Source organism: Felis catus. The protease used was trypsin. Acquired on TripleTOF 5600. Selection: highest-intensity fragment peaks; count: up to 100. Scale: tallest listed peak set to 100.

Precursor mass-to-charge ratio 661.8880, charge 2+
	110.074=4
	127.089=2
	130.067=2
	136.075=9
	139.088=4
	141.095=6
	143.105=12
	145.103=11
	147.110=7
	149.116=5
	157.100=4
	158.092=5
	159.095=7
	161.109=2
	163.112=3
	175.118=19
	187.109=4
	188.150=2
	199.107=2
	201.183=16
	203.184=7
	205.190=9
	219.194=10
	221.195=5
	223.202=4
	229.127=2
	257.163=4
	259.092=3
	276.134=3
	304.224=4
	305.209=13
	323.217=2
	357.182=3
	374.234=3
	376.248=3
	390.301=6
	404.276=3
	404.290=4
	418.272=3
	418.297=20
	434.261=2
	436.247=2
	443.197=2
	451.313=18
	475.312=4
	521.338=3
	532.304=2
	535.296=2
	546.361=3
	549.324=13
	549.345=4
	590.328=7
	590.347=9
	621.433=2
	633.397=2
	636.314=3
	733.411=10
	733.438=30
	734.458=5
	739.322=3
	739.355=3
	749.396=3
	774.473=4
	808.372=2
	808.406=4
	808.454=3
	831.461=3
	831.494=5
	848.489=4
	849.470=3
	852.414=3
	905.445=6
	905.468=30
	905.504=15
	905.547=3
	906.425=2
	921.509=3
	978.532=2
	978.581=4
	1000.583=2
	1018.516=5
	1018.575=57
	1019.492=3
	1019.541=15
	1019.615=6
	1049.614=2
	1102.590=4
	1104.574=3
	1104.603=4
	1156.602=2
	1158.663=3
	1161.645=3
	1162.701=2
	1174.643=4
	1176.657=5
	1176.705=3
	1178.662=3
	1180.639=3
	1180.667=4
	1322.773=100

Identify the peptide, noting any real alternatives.
[iTRAQ8plex]-IGDALGFAVR 99%

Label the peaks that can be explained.
175.12	y1 +R
549.32	y5
733.44	y7 +AL
905.47	y9 +GD
418.30	b1 +[iTRAQ8plex]-I
475.31	b2 +G
590.35	b3 +D
774.47	b5 +AL
831.49	b6 +G
1049.61	b8 +FA
158.09	y1-NH3
257.16	y2-NH3
390.30	a1
1322.77	parent
276.13	int. GFA

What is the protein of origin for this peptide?
von Willebrand factor (VWF, A0ABI7ZWC1), residues 1841 to 1850.